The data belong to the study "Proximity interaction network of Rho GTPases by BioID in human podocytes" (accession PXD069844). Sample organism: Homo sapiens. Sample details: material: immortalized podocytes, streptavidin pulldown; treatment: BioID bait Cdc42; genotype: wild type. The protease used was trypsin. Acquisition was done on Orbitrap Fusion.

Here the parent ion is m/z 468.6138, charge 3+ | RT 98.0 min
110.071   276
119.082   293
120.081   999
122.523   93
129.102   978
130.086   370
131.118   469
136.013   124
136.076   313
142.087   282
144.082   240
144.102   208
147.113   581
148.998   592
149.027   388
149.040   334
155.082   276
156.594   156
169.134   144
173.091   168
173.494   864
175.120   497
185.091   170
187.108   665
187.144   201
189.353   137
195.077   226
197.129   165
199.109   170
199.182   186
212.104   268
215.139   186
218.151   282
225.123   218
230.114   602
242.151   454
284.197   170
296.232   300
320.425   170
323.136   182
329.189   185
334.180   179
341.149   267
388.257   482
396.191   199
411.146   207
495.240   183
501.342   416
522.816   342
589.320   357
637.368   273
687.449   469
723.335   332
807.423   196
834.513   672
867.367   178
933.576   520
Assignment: LQTQVFK[Carboxymethyl]LGLAK
Confidence in the match: likely
Ion assignments:
m/z 120.081: F immonium
m/z 129.102: y1-H2O
m/z 834.513: y7
m/z 147.113: y1
m/z 933.576: y8
m/z 388.257: y4
m/z 687.449: y6
m/z 242.151: b2
m/z 501.342: y5
m/z 130.086: y1-NH3
m/z 218.151: y2
m/z 637.368: y11-NH3++
m/z 225.123: b2-NH3
m/z 284.197: int. LGL